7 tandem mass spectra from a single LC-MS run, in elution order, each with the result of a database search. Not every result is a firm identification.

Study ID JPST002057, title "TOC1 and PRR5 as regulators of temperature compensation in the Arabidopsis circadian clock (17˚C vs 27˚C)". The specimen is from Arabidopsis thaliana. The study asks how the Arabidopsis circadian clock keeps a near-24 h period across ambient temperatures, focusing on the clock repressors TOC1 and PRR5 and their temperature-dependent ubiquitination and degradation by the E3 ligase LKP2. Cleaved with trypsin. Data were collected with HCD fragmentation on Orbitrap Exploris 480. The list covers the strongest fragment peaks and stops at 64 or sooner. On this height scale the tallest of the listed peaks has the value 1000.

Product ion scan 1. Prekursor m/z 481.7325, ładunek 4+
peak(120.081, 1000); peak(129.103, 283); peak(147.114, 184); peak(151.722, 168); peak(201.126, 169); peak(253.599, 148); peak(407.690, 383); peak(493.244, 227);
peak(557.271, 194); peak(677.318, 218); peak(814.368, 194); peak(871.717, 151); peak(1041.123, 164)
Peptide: GKYSEVFEGIHATDNEK
Est. probability: 0.90
Peak identities:
peak(120.081, 1000) imm(F); peak(129.103, 283) y1-H2O; peak(147.114, 184) y1; peak(151.722, 168) ?; peak(201.126, 169) ?; peak(253.599, 148) ?; peak(407.690, 383) y7^2+; peak(493.244, 227) ?;
peak(557.271, 194) y10^2+; peak(677.318, 218) y6; peak(814.368, 194) y7; peak(871.717, 151) ?; peak(1041.123, 164) ?

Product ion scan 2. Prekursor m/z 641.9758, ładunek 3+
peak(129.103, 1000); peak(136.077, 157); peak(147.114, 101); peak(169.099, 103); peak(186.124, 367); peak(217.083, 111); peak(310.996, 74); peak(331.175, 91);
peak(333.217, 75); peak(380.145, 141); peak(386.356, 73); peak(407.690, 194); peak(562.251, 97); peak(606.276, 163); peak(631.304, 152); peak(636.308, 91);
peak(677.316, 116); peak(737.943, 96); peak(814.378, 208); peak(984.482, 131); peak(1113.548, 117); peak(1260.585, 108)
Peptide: GKYSEVFEGIHATDNEK
Est. probability: 0.90
Peak identities:
peak(129.103, 1000) y1-H2O; peak(136.077, 157) imm(Y); peak(147.114, 101) y1; peak(169.099, 103) b2-NH3; peak(186.124, 367) b2; peak(217.083, 111) internal-SE; peak(310.996, 74) ?; peak(331.175, 91) b3-H2O;
peak(333.217, 75) ?; peak(380.145, 141) internal-YSE; peak(386.356, 73) ?; peak(407.690, 194) y7^2+; peak(562.251, 97) ?; peak(606.276, 163) y5; peak(631.304, 152) ?; peak(636.308, 91) p-NH3^3+;
peak(677.316, 116) y6; peak(737.943, 96) ?; peak(814.378, 208) y7; peak(984.482, 131) y9; peak(1113.548, 117) ?; peak(1260.585, 108) y11

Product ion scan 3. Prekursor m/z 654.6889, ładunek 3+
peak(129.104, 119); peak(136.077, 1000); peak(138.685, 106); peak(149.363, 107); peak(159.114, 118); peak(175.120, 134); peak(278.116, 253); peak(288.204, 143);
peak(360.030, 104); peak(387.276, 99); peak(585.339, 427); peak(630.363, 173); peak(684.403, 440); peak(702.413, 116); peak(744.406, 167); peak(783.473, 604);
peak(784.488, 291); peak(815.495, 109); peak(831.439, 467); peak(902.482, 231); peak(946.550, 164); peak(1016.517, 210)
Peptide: TRVLDVVYNASNNELVR
Est. probability: 0.90
Peak identities:
peak(129.104, 119) ?; peak(136.077, 1000) imm(Y); peak(138.685, 106) ?; peak(149.363, 107) ?; peak(159.114, 118) ?; peak(175.120, 134) y1; peak(278.116, 253) internal-YN; peak(288.204, 143) ?;
peak(360.030, 104) ?; peak(387.276, 99) y3; peak(585.339, 427) b5; peak(630.363, 173) y5; peak(684.403, 440) b6; peak(702.413, 116) ?; peak(744.406, 167) y6; peak(783.473, 604) b7;
peak(784.488, 291) ?; peak(815.495, 109) ?; peak(831.439, 467) y7; peak(902.482, 231) y8; peak(946.550, 164) b8; peak(1016.517, 210) y9

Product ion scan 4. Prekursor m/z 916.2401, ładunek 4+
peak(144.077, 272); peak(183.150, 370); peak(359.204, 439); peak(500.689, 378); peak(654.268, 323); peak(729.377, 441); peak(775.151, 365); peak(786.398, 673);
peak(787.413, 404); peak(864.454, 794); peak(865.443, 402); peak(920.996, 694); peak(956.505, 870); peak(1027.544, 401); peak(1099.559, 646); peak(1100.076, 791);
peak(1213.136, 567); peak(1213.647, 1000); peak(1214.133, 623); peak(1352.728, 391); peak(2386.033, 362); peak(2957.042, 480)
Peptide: TALGPHQDLQSRPSPAALGASAALGGPIAGLGPC[Carbamidomethyl]LPSR
Est. probability: 0.60
Peak identities:
peak(144.077, 272) ?; peak(183.150, 370) ?; peak(359.204, 439) y3; peak(500.689, 378) ?; peak(654.268, 323) ?; peak(729.377, 441) y6; peak(775.151, 365) ?; peak(786.398, 673) y7;
peak(787.413, 404) ?; peak(864.454, 794) b17^2+; peak(865.443, 402) ?; peak(920.996, 694) b18^2+; peak(956.505, 870) y9; peak(1027.544, 401) y10; peak(1099.559, 646) ?; peak(1100.076, 791) ?;
peak(1213.136, 567) b26^2+; peak(1213.647, 1000) b26^2+ iso1; peak(1214.133, 623) ?; peak(1352.728, 391) ?; peak(2386.033, 362) ?; peak(2957.042, 480) ?

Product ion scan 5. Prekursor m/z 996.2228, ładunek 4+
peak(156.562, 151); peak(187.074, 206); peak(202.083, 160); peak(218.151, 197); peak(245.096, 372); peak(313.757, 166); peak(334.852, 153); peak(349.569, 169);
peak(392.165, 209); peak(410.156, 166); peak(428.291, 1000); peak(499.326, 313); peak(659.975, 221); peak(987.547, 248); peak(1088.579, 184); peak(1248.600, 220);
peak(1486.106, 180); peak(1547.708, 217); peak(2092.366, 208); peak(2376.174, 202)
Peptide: DAPM[Oxidation]FVVGVNEHEYKSDLDIVSNASC[Carbamidomethyl]TTNC[Carbamidomethyl]LAPLAK
Est. probability: 0.60
Peak identities:
peak(156.562, 151) ?; peak(187.074, 206) b2; peak(202.083, 160) internal-SN; peak(218.151, 197) y2; peak(245.096, 372) internal-PM[Oxidation]; peak(313.757, 166) ?; peak(334.852, 153) ?; peak(349.569, 169) ?;
peak(392.165, 209) internal-PM[Oxidation]F; peak(410.156, 166) ?; peak(428.291, 1000) y4; peak(499.326, 313) y5; peak(659.975, 221) ?; peak(987.547, 248) y9; peak(1088.579, 184) y10; peak(1248.600, 220) y11;
peak(1486.106, 180) ?; peak(1547.708, 217) ?; peak(2092.366, 208) ?; peak(2376.174, 202) ?

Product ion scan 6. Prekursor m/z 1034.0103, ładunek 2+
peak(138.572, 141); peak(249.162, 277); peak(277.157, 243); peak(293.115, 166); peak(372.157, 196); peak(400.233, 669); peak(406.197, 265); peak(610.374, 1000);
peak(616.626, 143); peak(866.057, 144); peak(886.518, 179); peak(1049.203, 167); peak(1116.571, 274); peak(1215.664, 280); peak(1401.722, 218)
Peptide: IYELM[Oxidation]DAVDDYIPIPQR
Est. probability: 0.90
Peak identities:
peak(138.572, 141) ?; peak(249.162, 277) a2; peak(277.157, 243) b2; peak(293.115, 166) internal-YE; peak(372.157, 196) ?; peak(400.233, 669) y3; peak(406.197, 265) b3; peak(610.374, 1000) y5;
peak(616.626, 143) ?; peak(866.057, 144) ?; peak(886.518, 179) y7; peak(1049.203, 167) ?; peak(1116.571, 274) y9; peak(1215.664, 280) y10; peak(1401.722, 218) y12

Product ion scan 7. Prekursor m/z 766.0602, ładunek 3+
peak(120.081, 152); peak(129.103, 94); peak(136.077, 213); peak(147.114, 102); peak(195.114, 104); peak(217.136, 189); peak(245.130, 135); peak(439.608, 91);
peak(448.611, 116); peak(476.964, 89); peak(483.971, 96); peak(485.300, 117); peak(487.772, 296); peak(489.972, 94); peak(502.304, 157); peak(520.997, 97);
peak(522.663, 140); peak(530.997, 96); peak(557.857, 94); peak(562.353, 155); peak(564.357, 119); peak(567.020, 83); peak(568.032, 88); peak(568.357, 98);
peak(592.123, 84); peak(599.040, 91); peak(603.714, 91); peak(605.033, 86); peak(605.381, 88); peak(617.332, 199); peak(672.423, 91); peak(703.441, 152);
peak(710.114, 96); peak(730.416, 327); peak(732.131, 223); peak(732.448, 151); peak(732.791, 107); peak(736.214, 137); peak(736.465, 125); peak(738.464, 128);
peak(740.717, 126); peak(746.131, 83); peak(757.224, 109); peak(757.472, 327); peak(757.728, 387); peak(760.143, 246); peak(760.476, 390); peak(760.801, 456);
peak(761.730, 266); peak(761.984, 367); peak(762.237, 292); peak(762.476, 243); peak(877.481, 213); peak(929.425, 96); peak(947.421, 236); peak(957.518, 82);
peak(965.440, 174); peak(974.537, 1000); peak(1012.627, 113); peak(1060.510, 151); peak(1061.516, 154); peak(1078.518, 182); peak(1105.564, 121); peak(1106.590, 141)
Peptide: VGYGAQGSGSTLIMPFLDNQLK
Est. probability: 0.90
Peak identities:
peak(120.081, 152) imm(F); peak(129.103, 94) a2; peak(136.077, 213) imm(Y); peak(147.114, 102) y1; peak(195.114, 104) ?; peak(217.136, 189) ?; peak(245.130, 135) ?; peak(439.608, 91) ?;
peak(448.611, 116) ?; peak(476.964, 89) ?; peak(483.971, 96) ?; peak(485.300, 117) ?; peak(487.772, 296) y8^2+; peak(489.972, 94) ?; peak(502.304, 157) y4; peak(520.997, 97) ?;
peak(522.663, 140) ?; peak(530.997, 96) ?; peak(557.857, 94) ?; peak(562.353, 155) ?; peak(564.357, 119) ?; peak(567.020, 83) ?; peak(568.032, 88) ?; peak(568.357, 98) ?;
peak(592.123, 84) ?; peak(599.040, 91) ?; peak(603.714, 91) ?; peak(605.033, 86) ?; peak(605.381, 88) ?; peak(617.332, 199) y5; peak(672.423, 91) ?; peak(703.441, 152) ?;
peak(710.114, 96) ?; peak(730.416, 327) y6; peak(732.131, 223) ?; peak(732.448, 151) ?; peak(732.791, 107) ?; peak(736.214, 137) ?; peak(736.465, 125) ?; peak(738.464, 128) ?;
peak(740.717, 126) ?; peak(746.131, 83) ?; peak(757.224, 109) ?; peak(757.472, 327) ?; peak(757.728, 387) ?; peak(760.143, 246) ?; peak(760.476, 390) ?; peak(760.801, 456) ?;
peak(761.730, 266) ?; peak(761.984, 367) ?; peak(762.237, 292) ?; peak(762.476, 243) ?; peak(877.481, 213) y7; peak(929.425, 96) ?; peak(947.421, 236) b11-H2O; peak(957.518, 82) y8-NH3;
peak(965.440, 174) b11; peak(974.537, 1000) y8; peak(1012.627, 113) ?; peak(1060.510, 151) b12-H2O; peak(1061.516, 154) b12-NH3; peak(1078.518, 182) b12; peak(1105.564, 121) y9; peak(1106.590, 141) ?